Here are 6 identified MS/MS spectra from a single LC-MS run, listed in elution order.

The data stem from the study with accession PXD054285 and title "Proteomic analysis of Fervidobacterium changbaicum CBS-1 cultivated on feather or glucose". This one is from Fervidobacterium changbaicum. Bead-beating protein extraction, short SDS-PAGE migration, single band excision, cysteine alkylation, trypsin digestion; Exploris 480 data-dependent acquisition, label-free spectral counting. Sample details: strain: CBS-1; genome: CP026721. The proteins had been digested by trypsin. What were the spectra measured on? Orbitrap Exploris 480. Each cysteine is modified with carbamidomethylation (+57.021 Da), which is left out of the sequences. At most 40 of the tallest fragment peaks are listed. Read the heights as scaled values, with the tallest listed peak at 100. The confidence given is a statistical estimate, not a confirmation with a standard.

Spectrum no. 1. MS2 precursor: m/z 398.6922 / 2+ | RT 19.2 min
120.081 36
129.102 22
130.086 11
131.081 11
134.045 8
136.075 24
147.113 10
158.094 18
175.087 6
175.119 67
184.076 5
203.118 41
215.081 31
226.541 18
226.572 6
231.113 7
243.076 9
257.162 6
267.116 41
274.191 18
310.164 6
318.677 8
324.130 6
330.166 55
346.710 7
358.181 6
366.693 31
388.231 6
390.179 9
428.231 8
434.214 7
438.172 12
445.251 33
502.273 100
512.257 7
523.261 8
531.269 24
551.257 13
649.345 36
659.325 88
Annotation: y5 at 502.273; y1 at 175.119; a2 at 267.116; y6 at 649.345; immonium F at 120.081; y4 at 445.251; p-CH4SO^2+ at 366.693; y1-NH3 at 158.094; y2 at 274.191; p-NH3^2+ at 390.179; y4-NH3 at 428.231; b2-CH4SO at 231.113; y3 at 388.231; y2-NH3 at 257.162
Best match: M[Oxidation]FGGNVR (0.99)

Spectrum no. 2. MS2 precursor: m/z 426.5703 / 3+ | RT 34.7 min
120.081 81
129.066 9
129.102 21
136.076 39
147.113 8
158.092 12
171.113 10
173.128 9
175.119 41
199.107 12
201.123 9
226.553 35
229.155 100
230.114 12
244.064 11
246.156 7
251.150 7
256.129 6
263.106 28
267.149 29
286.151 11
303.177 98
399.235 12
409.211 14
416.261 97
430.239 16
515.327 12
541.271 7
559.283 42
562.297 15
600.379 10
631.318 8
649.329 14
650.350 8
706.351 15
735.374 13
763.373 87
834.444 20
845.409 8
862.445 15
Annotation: y3 at 303.177; y4 at 416.261; b6 at 763.373; y1 at 175.119; immonium Y at 136.076; a7 at 834.444; b4 at 562.297; b7 at 862.445; b5 at 649.329; a6 at 735.374; y1-NH3 at 158.092; b3 at 399.235; y5 at 515.327; y3-NH3 at 286.151; int LG at 171.113; int GA at 129.066; b5-H2O at 631.318; b7-NH3 at 845.409; y2 at 246.156
Best match: LREYSNVLGAR (0.99)

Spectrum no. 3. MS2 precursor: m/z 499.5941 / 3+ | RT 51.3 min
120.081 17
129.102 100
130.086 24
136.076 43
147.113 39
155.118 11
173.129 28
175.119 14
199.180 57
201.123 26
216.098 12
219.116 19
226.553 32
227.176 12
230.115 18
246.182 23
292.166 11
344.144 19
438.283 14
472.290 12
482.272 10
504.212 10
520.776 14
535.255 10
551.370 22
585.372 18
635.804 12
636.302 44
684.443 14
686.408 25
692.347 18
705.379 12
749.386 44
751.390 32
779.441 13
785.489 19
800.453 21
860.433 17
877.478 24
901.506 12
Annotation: y1-H2O at 129.102; a2 at 199.180; y5 at 636.302; y6 at 749.386; immonium Y at 136.076; y1 at 147.113; y7 at 877.478; y1-NH3 at 130.086; y2 at 246.182; int LDD at 344.144; y11^2+ at 692.347; y8^2+ at 520.776; y10^2+ at 635.804; b2 at 227.176; int ITCE at 504.212; y4 at 535.255
Best match: ILDDYKITCEVK (0.99)

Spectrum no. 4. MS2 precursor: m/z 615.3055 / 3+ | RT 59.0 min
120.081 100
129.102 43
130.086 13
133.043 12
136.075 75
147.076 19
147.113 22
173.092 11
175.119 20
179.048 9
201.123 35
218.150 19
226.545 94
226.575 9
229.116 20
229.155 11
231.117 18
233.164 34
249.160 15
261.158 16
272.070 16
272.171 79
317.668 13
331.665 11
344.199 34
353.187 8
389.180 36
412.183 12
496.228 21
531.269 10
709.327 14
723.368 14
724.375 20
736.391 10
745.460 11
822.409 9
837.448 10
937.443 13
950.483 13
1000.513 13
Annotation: immonium F at 120.081; y1-H2O at 129.102; b7-H2O^2+ at 389.180; y2-NH3 at 201.123; y1 at 147.113; b9-H2O^2+ at 496.228; y2 at 218.150; y1-NH3 at 130.086; y8 at 950.483; b4-H2O at 412.183; b6-H2O^2+ at 331.665; y6 at 736.391
Best match: EGKDIHDVDVEEFIAK (0.90)

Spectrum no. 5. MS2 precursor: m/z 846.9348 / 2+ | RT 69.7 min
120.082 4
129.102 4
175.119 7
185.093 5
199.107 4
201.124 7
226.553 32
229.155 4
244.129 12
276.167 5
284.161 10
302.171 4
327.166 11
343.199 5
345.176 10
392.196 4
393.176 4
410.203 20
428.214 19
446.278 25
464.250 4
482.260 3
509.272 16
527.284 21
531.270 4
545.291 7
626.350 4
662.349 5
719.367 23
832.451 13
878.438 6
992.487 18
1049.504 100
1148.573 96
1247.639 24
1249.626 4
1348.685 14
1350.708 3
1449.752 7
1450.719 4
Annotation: y10 at 1049.504; y11 at 1148.573; y12 at 1247.639; y7 at 719.367; b6-H2O at 527.284; b5-H2O at 428.214; y9 at 992.487; y13 at 1348.685; y8 at 832.451; b3 at 244.129; b4-H2O at 327.166; b4 at 345.176; int VTT-H2O at 284.161; b6 at 545.291; y1 at 175.119; int VT at 201.124; y6 at 662.349; y2 at 276.167; int VTT at 302.171; b7-H2O at 626.350
Best match: SGVTTVVGCLGTDGITR (0.99)

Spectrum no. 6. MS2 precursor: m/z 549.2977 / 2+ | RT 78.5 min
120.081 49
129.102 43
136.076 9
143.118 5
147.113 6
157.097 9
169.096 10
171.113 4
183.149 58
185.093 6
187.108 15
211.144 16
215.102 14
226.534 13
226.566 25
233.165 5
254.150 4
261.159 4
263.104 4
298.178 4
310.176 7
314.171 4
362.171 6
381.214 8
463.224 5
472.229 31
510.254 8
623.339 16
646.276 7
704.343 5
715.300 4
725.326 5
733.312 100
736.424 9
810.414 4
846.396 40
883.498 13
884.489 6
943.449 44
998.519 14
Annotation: immonium F at 120.081; y1-H2O at 129.102; y5 at 623.339; a2 at 187.108; b2 at 215.102; y8 at 998.519; y7 at 883.498; y6 at 736.424; immonium Y at 136.076; y4 at 510.254; y3 at 381.214; y2 at 310.176; b3 at 362.171; y1 at 147.113; int LEA at 314.171
Best match: VDFLLEAYK (0.99)